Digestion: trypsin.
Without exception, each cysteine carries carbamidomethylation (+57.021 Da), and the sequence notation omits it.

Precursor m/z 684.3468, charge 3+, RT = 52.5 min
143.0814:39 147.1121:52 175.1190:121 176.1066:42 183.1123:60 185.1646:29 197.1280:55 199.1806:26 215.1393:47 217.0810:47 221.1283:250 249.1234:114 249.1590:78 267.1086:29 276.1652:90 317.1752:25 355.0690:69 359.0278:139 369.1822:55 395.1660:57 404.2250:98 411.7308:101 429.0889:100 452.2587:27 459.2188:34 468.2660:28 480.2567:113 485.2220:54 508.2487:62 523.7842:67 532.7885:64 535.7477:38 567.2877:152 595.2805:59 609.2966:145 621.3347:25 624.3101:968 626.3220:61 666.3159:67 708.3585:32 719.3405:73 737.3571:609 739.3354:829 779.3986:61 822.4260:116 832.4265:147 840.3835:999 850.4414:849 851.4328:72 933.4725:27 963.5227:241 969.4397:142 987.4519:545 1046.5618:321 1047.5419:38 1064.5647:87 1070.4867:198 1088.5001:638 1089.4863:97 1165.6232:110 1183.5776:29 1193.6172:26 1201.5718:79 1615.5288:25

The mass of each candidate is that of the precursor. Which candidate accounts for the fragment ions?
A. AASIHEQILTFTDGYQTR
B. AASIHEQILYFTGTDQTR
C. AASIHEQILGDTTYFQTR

The answer is A. Count of matched b and y ions: 18 for A, 12 for B and 12 for C.

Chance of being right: 99%
Explained peaks: {"175.1190": "y1", "276.1652": "y2", "404.2250": "y3", "567.2877": "y4", "624.3101": "y5", "739.3354": "y6", "840.3835": "y7", "987.4519": "y8", "1088.5001": "y9", "143.0814": "b2", "480.2567": "b5", "609.2966": "b6", "737.3571": "b7", "369.1822": "b7^2+", "850.4414": "b8", "963.5227": "b9", "1064.5647": "b10", "532.7885": "b10^2+", "969.4397": "y8-H2O", "485.2220": "y8-H2O^2+", "1070.4867": "y9-H2O", "535.7477": "y9-H2O^2+", "1183.5776": "y10-H2O", "719.3405": "b7-H2O", "832.4265": "b8-H2O", "1046.5618": "b10-H2O", "1047.5419": "b10-NH3", "523.7842": "b10-H2O^2+", "452.2587": "a5", "197.1280": "LT-H2O internal", "215.1393": "LT internal", "217.0810": "TD internal", "221.1283": "TF-CO internal", "249.1234": "TF internal", "267.1086": "HE internal", "395.1660": "HEQ internal", "508.2487": "IHEQ internal"}